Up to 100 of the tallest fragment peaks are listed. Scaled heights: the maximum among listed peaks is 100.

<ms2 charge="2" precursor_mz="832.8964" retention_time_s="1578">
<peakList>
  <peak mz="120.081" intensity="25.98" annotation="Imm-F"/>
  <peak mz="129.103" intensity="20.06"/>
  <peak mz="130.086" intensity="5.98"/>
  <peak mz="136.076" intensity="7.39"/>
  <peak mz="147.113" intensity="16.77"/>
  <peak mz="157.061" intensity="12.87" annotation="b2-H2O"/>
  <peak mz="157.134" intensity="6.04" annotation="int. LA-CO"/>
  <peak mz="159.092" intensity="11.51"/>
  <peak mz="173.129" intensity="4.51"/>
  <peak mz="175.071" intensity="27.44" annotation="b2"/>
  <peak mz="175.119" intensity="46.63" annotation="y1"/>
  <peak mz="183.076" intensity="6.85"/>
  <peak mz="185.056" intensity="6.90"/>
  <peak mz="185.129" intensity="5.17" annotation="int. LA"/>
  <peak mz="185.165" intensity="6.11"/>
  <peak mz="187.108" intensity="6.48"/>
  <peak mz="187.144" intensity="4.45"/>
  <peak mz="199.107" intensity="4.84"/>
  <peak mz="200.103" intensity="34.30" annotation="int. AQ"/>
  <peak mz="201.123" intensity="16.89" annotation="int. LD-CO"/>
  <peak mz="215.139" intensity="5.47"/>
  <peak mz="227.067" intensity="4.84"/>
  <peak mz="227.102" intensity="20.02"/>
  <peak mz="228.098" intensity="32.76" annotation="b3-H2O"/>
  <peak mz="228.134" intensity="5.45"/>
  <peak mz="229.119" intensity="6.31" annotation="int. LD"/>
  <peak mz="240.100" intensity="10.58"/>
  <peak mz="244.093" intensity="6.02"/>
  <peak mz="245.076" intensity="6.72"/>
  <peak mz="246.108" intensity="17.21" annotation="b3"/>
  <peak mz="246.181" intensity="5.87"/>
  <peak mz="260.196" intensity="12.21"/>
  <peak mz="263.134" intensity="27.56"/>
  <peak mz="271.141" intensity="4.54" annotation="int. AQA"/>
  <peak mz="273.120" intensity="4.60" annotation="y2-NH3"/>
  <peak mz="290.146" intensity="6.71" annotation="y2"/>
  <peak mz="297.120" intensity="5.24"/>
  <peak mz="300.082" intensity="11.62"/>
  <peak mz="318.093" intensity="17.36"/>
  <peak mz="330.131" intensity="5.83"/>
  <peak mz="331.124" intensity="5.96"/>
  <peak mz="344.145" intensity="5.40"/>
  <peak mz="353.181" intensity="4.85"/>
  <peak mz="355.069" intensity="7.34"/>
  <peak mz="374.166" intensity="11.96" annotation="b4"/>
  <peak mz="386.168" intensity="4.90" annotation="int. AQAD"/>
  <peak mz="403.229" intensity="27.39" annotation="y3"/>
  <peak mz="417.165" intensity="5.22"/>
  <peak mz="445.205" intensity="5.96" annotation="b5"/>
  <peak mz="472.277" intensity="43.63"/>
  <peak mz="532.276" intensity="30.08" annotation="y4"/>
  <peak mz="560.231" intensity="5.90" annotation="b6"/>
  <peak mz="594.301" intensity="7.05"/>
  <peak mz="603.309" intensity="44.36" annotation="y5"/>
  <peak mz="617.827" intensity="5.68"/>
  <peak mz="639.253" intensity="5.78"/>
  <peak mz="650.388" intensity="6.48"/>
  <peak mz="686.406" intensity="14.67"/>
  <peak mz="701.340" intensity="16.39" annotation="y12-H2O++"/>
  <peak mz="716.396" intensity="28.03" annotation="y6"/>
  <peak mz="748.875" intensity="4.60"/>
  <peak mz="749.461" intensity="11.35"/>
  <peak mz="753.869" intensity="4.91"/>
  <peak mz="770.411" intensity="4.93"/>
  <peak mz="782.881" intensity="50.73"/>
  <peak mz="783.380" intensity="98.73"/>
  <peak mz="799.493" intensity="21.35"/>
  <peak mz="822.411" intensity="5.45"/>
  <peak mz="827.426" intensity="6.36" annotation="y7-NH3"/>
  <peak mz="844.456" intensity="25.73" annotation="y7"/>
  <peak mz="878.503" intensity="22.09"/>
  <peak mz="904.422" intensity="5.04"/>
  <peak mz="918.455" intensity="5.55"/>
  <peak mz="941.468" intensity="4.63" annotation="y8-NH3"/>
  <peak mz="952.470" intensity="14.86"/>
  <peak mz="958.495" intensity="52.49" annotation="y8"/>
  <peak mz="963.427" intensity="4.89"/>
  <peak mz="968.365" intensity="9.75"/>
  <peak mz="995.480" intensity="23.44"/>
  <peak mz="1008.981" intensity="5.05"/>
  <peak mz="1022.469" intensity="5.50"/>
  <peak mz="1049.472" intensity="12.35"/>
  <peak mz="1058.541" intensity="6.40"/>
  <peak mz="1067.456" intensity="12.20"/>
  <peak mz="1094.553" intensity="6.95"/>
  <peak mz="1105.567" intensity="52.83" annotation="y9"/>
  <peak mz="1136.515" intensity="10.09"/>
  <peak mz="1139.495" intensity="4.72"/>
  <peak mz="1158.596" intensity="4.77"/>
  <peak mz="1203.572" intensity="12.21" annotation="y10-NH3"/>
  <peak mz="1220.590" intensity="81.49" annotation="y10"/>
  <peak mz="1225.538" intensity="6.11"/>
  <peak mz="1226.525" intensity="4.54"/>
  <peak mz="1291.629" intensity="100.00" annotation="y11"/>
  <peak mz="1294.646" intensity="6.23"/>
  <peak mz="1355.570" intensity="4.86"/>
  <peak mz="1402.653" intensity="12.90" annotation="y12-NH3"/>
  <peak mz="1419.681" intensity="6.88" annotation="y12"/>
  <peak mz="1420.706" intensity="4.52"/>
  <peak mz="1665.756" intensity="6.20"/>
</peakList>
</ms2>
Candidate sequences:
1. SSAQADFNQLAELDR (prob. 99%)
Modifications: none
Chemical formula: C69H109N21O27
Theoretical neutral mass: 1663.7802 Da
Bonds covered: 13 of 14
Neutral mass: 1663.778 Da
Order not fixed by the main ion series: none

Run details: Taxonomy: Homo sapiens. Sample conditions: run type: fraction series; strain: Hep3B; material: cells; health: hepatocellular carcinoma; method: Q Exactive, data-dependent LC-MS/MS; fraction: fraction 23. Precursor fragmentation: HCD.